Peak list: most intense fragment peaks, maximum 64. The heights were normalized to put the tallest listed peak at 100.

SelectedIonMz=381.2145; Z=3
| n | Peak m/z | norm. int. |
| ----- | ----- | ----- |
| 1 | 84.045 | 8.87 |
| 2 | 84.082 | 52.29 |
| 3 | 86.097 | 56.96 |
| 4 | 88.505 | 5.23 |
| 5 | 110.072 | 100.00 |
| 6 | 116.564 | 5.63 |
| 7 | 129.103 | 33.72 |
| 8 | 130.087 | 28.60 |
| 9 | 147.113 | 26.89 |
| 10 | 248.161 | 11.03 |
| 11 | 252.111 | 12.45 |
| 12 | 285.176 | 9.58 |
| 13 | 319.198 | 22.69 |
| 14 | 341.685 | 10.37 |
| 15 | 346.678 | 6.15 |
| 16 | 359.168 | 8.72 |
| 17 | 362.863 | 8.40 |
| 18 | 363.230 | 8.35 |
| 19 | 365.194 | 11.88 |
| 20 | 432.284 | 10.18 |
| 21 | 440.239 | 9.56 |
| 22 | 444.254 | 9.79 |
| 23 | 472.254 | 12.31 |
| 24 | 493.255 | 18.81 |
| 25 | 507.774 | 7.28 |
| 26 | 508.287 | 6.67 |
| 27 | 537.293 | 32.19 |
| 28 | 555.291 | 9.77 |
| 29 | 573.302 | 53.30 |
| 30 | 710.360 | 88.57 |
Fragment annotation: 110.072 (H immonium) | 710.360 (b6) | 86.097 (L/I immonium) | 573.302 (b5) | 84.082 (K-17 immonium) | 129.103 (y1-18) | 130.087 (y1-17) | 147.113 (y1) | 319.198 (y3) | 472.254 (b4) | 248.161 (y2) | 432.284 (y4) | 444.254 (a4) | 555.291 (b5-18) | 285.176 (y5(2+)) | 359.168 (b3) | 346.678 (b6-18(2+))
Assignment: RDSLTHIATK
Chance of being right: 0.99
Competing matches: nothing close
Calculated mass: 1140.6251 Da; Mass error: -3.0 ppm; Share of listed intensity explained: 79%; Cleavages seen: 7 of 9; Order not fixed by the main ion series: R1-S3

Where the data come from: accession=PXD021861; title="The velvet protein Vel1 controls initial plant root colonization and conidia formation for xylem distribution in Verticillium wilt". The sample originates from Verticillium dahliae JR2. The study characterises the four velvet proteins of the plant-pathogenic fungus Verticillium dahliae (Vel1, Vel2, Vel3, Vos1) in development, secondary metabolism and tomato infection. For the proteomics part, GFP-tagged velvet proteins were affinity-purified from vegetative mycelium with GFP-Trap beads and compared with free GFP and wild-type controls to find interaction partners. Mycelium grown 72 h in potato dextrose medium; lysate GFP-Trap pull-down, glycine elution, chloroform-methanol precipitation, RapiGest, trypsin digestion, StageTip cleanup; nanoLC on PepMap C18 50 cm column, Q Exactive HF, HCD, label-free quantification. Sample conditions: strain: JR2; material: mycelium; medium: potato dextrose medium; time: 72 h growth; extract: GFP-Trap affinity pull-down. The peptides come from proteins digested with trypsin. The spectra were recorded on Q Exactive HF. Where isotope peaks gave a fragment's charge, it was converted to its singly charged m/z.